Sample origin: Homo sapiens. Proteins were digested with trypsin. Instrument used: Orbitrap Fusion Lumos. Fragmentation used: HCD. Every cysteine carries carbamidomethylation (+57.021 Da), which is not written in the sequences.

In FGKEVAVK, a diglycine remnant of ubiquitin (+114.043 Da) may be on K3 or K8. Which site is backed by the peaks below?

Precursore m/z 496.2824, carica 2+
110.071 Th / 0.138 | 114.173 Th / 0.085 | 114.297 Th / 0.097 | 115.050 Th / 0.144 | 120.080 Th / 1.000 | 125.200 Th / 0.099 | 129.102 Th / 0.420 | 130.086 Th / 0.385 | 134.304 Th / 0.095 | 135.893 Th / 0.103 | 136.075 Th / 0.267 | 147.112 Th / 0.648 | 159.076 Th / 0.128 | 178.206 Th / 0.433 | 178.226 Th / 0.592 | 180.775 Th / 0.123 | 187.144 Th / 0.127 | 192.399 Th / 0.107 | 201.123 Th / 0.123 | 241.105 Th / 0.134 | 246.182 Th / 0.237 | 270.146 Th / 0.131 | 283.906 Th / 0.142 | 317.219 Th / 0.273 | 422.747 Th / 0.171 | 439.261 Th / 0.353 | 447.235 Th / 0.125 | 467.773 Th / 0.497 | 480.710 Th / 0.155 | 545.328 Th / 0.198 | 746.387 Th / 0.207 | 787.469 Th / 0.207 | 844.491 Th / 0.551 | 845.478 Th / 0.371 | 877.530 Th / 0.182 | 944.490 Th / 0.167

The modification is located at K3, i.e. FGK[GG]EVAVK. K3, not K8, is consistent with y1 at 147.112, y2 at 246.182 and y3 at 317.219.

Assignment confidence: 0.99
Explained peaks: 147.112 (y1); 246.182 (y2); 317.219 (y3); 545.328 (y5); 787.469 (y6); 844.491 (y7); 422.747 (y7++); 447.235 (b3); 746.387 (b6); 129.102 (y1-H2O); 130.086 (y1-NH3); 120.080 (imm(F))